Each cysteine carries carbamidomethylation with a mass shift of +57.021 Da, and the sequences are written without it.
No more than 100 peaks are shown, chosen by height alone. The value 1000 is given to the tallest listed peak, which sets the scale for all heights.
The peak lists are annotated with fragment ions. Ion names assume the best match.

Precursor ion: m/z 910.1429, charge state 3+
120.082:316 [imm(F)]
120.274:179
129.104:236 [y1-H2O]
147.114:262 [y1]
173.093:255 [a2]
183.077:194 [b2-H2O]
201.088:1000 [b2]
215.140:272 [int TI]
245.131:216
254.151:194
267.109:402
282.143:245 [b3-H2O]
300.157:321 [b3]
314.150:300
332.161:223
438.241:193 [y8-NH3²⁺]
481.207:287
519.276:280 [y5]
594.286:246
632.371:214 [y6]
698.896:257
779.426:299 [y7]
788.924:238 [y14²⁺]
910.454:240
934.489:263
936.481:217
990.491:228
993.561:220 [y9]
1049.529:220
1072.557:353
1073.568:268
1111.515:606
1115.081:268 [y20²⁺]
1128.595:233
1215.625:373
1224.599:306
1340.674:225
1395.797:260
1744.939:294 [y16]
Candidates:
* EAVAEYIAHPAHVEFATIFLGSLDK	90%
PTMs: none
Theoretical neutral mass: 2727.3908 Da
Error: +5.9 ppm
Intensity explained: 46%

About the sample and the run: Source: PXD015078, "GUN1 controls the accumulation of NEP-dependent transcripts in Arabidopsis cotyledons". The sample derives from Arabidopsis thaliana. Recorded for this sample: strain: Col-0; genotype: wild type; material: seedlings (cotyledons); treatment: none (no lincomycin); time: 6 days after sowing; extract: soluble protein fraction. Proteolysis: trypsin. Measurements were performed with Q Exactive as the instrument.